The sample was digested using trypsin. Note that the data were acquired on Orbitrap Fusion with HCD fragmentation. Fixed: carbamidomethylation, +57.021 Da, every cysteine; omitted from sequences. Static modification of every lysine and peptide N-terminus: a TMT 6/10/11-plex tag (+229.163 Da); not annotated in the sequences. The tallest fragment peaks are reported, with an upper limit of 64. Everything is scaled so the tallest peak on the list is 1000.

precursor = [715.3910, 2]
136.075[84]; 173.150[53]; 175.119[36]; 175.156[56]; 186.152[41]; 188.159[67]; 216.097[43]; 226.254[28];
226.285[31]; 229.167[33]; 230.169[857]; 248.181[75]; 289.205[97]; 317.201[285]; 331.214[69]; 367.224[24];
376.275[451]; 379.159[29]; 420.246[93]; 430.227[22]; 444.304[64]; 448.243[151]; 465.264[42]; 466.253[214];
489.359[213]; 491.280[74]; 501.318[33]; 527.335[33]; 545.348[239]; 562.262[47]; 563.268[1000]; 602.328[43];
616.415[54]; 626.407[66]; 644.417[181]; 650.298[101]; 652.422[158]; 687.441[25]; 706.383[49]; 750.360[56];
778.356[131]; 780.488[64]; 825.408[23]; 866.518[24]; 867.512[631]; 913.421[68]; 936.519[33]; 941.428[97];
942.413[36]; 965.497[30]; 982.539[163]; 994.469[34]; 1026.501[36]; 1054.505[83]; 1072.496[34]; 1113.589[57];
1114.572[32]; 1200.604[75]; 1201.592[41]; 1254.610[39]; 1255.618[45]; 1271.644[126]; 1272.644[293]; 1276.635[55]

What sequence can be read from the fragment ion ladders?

The precursor is at m/z 715.3910, its charge is 2+, and its neutral mass is 1428.767 Da.

We read the y series from the C-terminus, starting from water plus a proton (19.018):
y1 376.275: +357.257 = K(+229.16)
y2 489.359: +113.084 = L/I
y3 652.422: +163.063 = Y
y5 867.512: +215.090 = a gap, perhaps N + T, or Q + S
y6 982.539: +115.027 = tentatively D
Delta (MH+ - last y): 447.24 = a gap, perhaps A + M(+15.99), or M + S, after taking off the terminal +229.16

b series from the N-terminal end, starting value H+ (1.007):
b1 317.201: +316.194 = S with the terminal +229.16
b2 448.243: +131.042 = M
b3 563.268: +115.025 = tentatively D
b4 650.298: +87.030 = S
b5 778.356: +128.058 = Q
b6 941.428: +163.072 = Y
b7 1054.505: +113.077 = L/I
MH+ - H2O - last b ion: 357.26 = K(+229.16)

Together the steps give SM<115.025>SQYLK, with each open stretch written as its mass. Any L could be I.

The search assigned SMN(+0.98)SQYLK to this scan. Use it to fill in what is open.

N(+0.98) accounts for the 115.025 gap (calc. 115.027).
The peptide's calculated mass is 1428.769 Da.

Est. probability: 99%
Ion assignments: 136.075 Imm-Y, 216.097 internal SQ, 230.169 cleaved tag, 289.205 a1, 317.201 b1, 376.275 y1, 379.159 internal SQY, 420.246 a2, 430.227 b2-H2O, 448.243 b2, 489.359 y2, 563.268 b3, 650.298 b4, 652.422 y3, 706.383 parent-H2O++, 750.360 a5, 778.356 b5, 867.512 y5, 913.421 a6, 941.428 b6, 982.539 y6, 1054.505 b7